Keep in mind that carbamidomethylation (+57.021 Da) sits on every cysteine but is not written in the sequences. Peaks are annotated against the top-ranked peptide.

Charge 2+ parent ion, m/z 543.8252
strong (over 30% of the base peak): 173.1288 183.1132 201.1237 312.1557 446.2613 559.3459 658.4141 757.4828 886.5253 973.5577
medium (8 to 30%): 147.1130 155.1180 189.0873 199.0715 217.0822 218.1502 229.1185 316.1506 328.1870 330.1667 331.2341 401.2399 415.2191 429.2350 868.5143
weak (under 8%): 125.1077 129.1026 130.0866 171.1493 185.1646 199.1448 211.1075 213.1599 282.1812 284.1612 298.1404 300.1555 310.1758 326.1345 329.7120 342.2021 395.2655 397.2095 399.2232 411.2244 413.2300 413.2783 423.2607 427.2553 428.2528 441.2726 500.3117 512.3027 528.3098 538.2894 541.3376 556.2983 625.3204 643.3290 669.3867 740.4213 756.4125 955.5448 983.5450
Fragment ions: 658.4141 = y6; 886.5253 = y8; 973.5577 = y9; 757.4828 = y7; 559.3459 = y5; 201.1237 = b2; 173.1288 = a2; 312.1557 = b3-H2O; 446.2613 = y4; 183.1132 = b2-H2O; 331.2341 = y3; 330.1667 = b3; 328.1870 = int(EVV); 217.0822 = int(SE); 316.1506 = int(SEV); 218.1502 = y2; 229.1185 = int(EV); 429.2350 = b4; 199.0715 = int(SE-H2O); 401.2399 = a4; 415.2191 = int(SEVV); 868.5143 = y8-H2O; 147.1130 = y1; 189.0873 = int(SE-CO); 955.5448 = y9-H2O; 441.2726 = int(EVVI); 342.2021 = int(IDL); 427.2553 = int(VVID); 310.1758 = int(EVV-H2O); 411.2244 = b4-H2O; 329.7120 = y6 2+; 213.1599 = int(VI); 129.1026 = y1-H2O; 199.1448 = int(VV); 300.1555 = int(DLA); 130.0866 = y1-NH3; 211.1075 = int(EV-H2O); 171.1493 = int(VV-CO); 185.1646 = int(VI-CO); 298.1404 = int(SEV-H2O); 428.2528 = y4-H2O; 756.4125 = b7; 541.3376 = y5-H2O
Assignment: LSEVVIDLAK
Posterior probability: 99%
Lower-ranked matches: none in contention
Elemental formula: C49H87N11O16
Bonds covered: 9 of 9
Neutral mass: 1085.636 Da

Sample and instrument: Sample source (organism): Homo sapiens. Cleaved with trypsin. Fragmentation was done with HCD.